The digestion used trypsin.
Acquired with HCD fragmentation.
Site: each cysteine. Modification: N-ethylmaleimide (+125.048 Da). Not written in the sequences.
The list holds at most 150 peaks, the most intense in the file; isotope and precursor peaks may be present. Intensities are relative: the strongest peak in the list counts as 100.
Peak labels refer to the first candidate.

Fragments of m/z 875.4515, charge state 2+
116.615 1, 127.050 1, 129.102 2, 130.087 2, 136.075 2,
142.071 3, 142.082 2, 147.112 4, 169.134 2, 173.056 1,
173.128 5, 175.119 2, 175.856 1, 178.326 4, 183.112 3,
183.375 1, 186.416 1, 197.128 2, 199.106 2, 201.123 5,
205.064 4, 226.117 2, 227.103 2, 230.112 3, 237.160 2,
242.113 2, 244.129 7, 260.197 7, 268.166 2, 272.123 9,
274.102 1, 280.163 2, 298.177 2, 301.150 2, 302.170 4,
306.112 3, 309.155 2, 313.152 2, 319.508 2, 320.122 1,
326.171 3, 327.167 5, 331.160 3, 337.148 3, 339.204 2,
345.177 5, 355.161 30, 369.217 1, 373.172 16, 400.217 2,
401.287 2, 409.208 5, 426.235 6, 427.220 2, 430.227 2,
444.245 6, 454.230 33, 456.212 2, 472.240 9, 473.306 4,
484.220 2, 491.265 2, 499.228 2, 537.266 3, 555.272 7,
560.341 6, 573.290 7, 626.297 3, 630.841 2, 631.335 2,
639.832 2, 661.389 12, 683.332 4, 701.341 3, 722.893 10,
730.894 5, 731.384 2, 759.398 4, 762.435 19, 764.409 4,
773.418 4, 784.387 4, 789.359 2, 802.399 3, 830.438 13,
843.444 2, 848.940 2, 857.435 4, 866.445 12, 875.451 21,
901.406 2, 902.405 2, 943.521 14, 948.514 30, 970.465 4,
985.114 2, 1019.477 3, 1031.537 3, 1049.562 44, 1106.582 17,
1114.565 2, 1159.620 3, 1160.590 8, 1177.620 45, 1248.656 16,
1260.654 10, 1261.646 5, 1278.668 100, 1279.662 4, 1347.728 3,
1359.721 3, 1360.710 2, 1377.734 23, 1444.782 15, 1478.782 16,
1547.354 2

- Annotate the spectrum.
  147.112 y1 +K; 260.197 y2 +L; 473.306 y4 +NV; 560.341 y5 +S; 661.389 y6 +T; 762.435 y7 +T; 948.514 y8 +W; 1049.562 y9 +T; 1177.620 y10 +Q; 1278.668 y11 +T; 639.832 y11++; 1377.734 y12 +V; 1478.782 y13 +T; 173.056 b2 +N(+0.98)G; 272.123 b3 +V; 373.172 b4 +T; 472.240 b5 +V; 573.290 b6 +T; 701.341 b7 +Q; 802.399 b8 +T; 129.102 y1-H2O; 130.087 y1-NH3; 1159.620 y10-H2O; 1160.590 y10-NH3; 1260.654 y11-H2O; 630.841 y11-H2O++; 1359.721 y12-H2O; 730.894 y13-H2O++; 731.384 y13-NH3++; 355.161 b4-H2O; 454.230 b5-H2O; 555.272 b6-H2O; 683.332 b7-H2O; 784.387 b8-H2O; 970.465 b9-H2O; 244.129 a3; 345.177 a4; 444.245 a5; 866.445 p-H2O++; 875.451 p++; 173.128 int(VT-CO); 183.112 int(VT-H2O); 201.123 int(VT); 230.112 int(TQ); 301.150 int(SNV); 302.170 int(TVT); 313.152 int(TQT-H2O); 331.160 int(TQT); 430.227 int(TVTQ); 1261.646 y11-H2O 13C; 1279.662 y11 13C

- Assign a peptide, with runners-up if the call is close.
  N(+0.98)GVTVTQTWTTSNVLK (prob. 0.99)

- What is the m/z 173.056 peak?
  The identity of the m/z 173.056 peak is b2: the first 2 residues (NG), charge 1+.

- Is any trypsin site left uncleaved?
  The peptide contains none.